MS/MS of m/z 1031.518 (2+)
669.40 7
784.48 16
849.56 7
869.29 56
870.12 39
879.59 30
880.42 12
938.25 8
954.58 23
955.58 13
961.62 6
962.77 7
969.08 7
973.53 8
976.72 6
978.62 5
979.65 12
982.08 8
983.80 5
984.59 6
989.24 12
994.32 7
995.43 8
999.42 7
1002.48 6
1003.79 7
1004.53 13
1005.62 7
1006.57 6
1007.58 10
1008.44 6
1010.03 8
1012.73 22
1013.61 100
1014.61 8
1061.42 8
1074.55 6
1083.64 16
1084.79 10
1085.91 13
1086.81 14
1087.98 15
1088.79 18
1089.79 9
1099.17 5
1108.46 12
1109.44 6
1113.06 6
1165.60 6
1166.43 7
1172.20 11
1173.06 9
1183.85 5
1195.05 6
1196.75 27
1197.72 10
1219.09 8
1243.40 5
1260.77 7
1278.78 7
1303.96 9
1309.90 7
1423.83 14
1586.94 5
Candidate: FSQLYNILEGLDYSFPR
Match probability: 99%
PTMs: none; Chemical formula: C97H140N22O28; Monoisotopic mass: 2061.0207 Da; Cleavages seen: 9 of 16; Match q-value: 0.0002; Taxon: Chlamydomonas reinhardtii; Residues whose order the peaks leave open: F1-L4, Y13-R17
Peak annotations: 669.40 (y5) | 784.48 (y6) | 849.56 (b7-NH3) | 879.59 (y7-H2O) | 880.42 (y7-H2O+i) | 954.58 (y8) | 955.58 (y8+i) | 961.62 (b8-H2O) | 979.65 (b8) | 1083.64 (y9) | 1084.79 (y9+i) | 1165.60 (b10) | 1196.75 (y10) | 1197.72 (y10+i) | 1260.77 (b11-H2O) | 1278.78 (b11) | 1309.90 (y11) | 1423.83 (y12) | 1586.94 (y13)

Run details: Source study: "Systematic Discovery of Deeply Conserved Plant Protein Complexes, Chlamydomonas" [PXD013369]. The material is from Chlamydomonas reinhardtii. Digestion protease: trypsin. Fragments were measured at unit resolution, so match them within 0.5 m/z.